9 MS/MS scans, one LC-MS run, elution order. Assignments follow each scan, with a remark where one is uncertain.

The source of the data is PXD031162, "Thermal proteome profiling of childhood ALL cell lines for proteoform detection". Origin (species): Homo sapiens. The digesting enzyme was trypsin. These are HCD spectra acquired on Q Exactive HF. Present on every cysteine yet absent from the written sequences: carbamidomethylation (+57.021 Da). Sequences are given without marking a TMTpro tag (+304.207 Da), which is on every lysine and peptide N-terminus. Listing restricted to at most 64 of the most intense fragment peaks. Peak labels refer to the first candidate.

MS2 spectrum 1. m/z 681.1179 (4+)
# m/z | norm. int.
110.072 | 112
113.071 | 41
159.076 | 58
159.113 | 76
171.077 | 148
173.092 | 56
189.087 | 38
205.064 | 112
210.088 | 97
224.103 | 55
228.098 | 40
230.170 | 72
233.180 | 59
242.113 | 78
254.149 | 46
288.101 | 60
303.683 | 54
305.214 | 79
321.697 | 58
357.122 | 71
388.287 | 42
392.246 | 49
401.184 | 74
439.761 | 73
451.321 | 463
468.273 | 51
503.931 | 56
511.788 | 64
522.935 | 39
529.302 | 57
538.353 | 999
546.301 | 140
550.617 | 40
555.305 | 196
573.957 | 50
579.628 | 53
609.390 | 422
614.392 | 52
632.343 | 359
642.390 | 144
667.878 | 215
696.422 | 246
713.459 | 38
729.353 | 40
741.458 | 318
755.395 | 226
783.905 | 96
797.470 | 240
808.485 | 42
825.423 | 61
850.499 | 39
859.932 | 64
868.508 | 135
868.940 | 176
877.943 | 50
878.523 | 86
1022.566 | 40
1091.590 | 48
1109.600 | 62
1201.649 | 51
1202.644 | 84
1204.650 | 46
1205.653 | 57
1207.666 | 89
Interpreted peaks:
110.072  H immonium
159.076  int(GT)
171.077  int(TS-H2O)
173.092  int(AT)
189.087  int(TS)
205.064  int(M(ox)G)
224.103  int(SPG-H2O)
242.113  int(SPG)
254.149  int(PGV)
305.214  whole tag
321.697  b3++
392.246  b1+
401.184  int(PGVM(ox))
439.761  b5++
451.321  y1+
468.273  b6++
503.931  b12+++
511.788  b7++
522.935  b13+++
529.302  b2+
538.353  y2+
546.301  b8-H2O++
555.305  b8++
609.390  y3+
614.392  a3+
632.343  b10++
642.390  b3+
696.422  y4+
713.459  a4+
741.458  b4+
755.395  b12++
783.905  b13++
797.470  y5+
825.423  b14-H2O++
850.499  y6-H2O+
868.508  y6+
868.940  b15-H2O++
877.943  b15++
878.523  b5+
1022.566  b7+
1091.590  b8-H2O+
1109.600  b8+
Suggested sequence: SHLVHGSSPGVM(ox)GTSVATSASK
Chance of being right: 0.99
Mass error: +0.5 ppm | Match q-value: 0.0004 | Protein: Nuclear pore complex protein Nup214 (NUP214, P35658)

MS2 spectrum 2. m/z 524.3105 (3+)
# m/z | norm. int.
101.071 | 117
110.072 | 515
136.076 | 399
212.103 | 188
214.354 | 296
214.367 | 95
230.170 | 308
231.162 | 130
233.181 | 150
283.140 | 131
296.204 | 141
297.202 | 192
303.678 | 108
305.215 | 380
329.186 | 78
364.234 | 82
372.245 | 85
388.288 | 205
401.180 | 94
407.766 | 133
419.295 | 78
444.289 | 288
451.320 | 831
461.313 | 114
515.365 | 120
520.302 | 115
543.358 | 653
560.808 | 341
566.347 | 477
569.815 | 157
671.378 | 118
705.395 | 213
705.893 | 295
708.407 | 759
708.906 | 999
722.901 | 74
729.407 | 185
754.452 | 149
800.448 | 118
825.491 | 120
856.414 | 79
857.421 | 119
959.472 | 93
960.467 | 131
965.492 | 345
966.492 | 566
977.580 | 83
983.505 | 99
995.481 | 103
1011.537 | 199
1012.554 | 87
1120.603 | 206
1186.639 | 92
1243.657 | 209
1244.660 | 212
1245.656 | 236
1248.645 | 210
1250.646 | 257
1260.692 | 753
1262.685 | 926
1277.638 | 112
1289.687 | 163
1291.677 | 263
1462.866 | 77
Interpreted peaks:
136.076  Y immonium
231.162  b1++
283.140  int(PNA)
305.215  whole tag
451.320  y1+
461.313  b1+
543.358  b2-NH3+
560.808  b7++
566.347  y2+
729.407  y3+
754.452  b4-NH3+
800.448  y4+
825.491  b5-NH3+
1011.537  y6+
1120.603  b7+
Suggested sequence: RVPNAYDK
Chance of being right: 0.90
Mass error: -1.7 ppm | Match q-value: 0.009 | Protein: Adapter molecule crk (CRK, P46108)

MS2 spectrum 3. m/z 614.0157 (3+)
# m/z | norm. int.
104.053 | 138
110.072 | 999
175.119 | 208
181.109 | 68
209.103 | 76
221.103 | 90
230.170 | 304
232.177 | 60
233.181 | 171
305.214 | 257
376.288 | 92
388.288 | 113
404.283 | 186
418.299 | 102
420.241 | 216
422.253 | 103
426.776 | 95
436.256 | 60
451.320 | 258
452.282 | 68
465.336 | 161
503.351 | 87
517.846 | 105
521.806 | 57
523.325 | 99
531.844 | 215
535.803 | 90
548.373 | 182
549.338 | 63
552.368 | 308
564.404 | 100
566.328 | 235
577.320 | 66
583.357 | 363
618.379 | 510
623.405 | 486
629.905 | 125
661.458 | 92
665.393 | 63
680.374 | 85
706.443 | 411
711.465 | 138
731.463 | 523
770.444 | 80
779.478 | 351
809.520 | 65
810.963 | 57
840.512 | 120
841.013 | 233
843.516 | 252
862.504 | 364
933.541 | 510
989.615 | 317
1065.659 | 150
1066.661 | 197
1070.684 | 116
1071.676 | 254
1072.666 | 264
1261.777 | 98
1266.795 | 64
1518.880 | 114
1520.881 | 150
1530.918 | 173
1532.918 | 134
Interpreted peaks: no ion series assigned
Suggested sequence: unknown

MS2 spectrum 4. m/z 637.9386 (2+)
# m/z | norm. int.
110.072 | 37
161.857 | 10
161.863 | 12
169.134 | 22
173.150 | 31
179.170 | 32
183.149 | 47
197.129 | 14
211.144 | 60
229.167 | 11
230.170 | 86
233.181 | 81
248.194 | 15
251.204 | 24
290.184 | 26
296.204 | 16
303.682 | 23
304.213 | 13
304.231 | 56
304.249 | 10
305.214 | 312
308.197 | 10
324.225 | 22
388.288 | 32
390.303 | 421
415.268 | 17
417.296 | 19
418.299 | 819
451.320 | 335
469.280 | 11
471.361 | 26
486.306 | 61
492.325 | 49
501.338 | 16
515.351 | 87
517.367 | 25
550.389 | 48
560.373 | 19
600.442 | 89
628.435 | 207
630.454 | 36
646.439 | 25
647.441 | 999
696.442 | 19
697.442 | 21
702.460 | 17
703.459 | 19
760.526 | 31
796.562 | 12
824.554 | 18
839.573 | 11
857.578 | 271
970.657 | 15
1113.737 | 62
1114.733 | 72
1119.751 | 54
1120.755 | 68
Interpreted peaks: no ion series assigned
Suggested sequence: no reliable match

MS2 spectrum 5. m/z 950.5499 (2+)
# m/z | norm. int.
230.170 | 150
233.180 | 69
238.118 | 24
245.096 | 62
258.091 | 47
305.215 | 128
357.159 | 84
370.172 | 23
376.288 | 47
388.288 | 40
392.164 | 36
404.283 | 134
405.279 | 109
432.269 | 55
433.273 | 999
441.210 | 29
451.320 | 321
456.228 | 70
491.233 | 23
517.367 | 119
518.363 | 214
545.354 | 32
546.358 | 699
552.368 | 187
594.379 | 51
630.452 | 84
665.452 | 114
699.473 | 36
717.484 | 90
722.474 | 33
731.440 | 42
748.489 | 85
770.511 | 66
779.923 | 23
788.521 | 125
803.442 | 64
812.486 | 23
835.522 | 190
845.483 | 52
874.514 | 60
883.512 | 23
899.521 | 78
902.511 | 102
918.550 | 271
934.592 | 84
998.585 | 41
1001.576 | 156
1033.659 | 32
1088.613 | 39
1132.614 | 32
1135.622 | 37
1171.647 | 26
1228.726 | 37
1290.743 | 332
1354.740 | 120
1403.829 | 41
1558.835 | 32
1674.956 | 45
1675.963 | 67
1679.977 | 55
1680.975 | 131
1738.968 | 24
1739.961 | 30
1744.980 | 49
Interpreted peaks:
258.091  int(PC)
305.215  whole tag
357.159  int(PCV)
405.279  a1+
433.273  b1+
451.320  y1+
456.228  int(PCVV)
518.363  a2+
546.358  b2+
552.368  y2+
665.452  y3+
748.489  y4-CH4SO+
803.442  b4+
812.486  y4+
835.522  y5-CH4SO+
874.514  a5+
899.521  y5+
902.511  b5+
918.550  prec-CH4SO++
934.592  y6-CH4SO+
998.585  y6+
1001.576  b6+
1033.659  y7-CH4SO+
1088.613  b7+
1171.647  b8-CH4SO+
1290.743  y9-CH4SO+
1354.740  y9+
1403.829  y10-CH4SO+
Suggested sequence: QIPCVVSM(ox)LTK
Chance of being right: 0.99
Mass error: +1.8 ppm | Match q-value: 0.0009 | Protein: Caspase-7 (CASP7, P55210)

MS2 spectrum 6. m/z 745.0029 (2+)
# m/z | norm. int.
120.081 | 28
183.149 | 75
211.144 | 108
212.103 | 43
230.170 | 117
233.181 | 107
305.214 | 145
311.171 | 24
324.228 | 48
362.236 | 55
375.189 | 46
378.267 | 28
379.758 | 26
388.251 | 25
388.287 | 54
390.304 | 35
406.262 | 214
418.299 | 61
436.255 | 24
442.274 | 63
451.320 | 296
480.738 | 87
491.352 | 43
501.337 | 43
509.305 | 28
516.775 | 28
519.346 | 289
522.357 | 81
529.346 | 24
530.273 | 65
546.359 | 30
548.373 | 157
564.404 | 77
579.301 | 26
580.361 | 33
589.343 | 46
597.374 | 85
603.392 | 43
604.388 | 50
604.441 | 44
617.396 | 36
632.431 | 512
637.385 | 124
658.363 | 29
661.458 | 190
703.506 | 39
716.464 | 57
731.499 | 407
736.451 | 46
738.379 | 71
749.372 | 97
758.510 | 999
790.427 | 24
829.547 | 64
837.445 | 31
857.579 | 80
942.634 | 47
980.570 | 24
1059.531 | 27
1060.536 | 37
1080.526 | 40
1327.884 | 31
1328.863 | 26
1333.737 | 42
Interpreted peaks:
183.149  int(PL-CO)
211.144  int(PL)
305.214  whole tag
378.267  a1+
379.758  y4++
406.262  b1+
451.320  y1+
491.352  a2+
501.337  b2-H2O+
519.346  b2+
564.404  y2+
604.441  a3+
632.431  b3+
661.458  y3+
703.506  a4+
731.499  b4+
758.510  y4+
857.579  y5+
Suggested sequence: TIIVPPLK
Chance of being right: 0.98
Mass error: -1.6 ppm | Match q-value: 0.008

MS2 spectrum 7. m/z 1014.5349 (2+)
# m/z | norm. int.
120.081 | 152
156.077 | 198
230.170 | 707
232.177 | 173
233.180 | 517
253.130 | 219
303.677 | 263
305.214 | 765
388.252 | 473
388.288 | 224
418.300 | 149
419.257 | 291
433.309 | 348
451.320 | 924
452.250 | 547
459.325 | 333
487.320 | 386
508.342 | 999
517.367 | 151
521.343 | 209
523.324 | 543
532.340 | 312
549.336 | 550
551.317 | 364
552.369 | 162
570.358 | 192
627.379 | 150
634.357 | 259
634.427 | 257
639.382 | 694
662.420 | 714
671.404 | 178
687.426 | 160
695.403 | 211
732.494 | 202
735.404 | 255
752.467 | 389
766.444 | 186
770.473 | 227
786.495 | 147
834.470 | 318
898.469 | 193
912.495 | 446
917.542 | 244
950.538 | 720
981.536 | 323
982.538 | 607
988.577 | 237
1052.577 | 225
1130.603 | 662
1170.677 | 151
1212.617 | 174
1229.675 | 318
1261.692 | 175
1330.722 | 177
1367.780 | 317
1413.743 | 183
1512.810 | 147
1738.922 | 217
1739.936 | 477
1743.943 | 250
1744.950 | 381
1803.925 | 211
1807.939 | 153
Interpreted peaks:
120.081  F immonium
305.214  whole tag
433.309  y1-H2O+
451.320  y1+
452.250  b1+
487.320  b2-CH4SO+
508.342  y2+
523.324  a2+
551.317  b2+
634.357  b3-CH4SO+
639.382  y3+
735.404  b4-CH4SO+
752.467  y4+
834.470  b5-CH4SO+
898.469  b5+
912.495  y5+
981.536  b6-CH4SO+
982.538  prec-CH4SO++
1052.577  b7-CH4SO+
1130.603  y7+
1212.617  b8-CH4SO+
1229.675  y8+
1330.722  y9+
Suggested sequence: M(ox)VM(ox)TVFACLMGK
Chance of being right: 0.99
Mass error: -1.0 ppm | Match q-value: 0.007

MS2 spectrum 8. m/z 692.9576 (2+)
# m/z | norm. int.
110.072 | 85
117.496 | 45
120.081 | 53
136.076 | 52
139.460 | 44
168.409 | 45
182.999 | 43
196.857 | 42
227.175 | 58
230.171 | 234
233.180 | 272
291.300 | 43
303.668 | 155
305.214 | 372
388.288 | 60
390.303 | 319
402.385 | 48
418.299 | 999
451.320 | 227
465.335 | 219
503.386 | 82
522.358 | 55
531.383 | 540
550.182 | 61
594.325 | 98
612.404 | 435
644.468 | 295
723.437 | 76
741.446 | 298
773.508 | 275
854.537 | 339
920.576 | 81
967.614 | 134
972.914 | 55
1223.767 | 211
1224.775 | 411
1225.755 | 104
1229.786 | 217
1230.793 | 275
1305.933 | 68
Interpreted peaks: no ion series assigned
Suggested sequence: none found

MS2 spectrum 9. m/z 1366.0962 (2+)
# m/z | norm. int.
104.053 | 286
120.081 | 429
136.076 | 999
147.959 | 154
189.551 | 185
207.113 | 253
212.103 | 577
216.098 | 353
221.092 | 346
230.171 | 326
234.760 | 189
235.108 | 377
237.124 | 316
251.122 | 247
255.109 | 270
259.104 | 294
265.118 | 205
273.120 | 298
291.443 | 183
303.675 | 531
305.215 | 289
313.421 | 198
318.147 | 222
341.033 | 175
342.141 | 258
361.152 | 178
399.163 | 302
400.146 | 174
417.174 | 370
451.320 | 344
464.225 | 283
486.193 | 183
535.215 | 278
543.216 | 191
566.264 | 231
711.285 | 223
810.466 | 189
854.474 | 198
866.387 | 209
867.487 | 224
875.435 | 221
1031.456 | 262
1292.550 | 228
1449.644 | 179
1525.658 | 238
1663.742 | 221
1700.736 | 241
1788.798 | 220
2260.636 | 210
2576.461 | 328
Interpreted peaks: no ion series assigned
Suggested sequence: no reliable match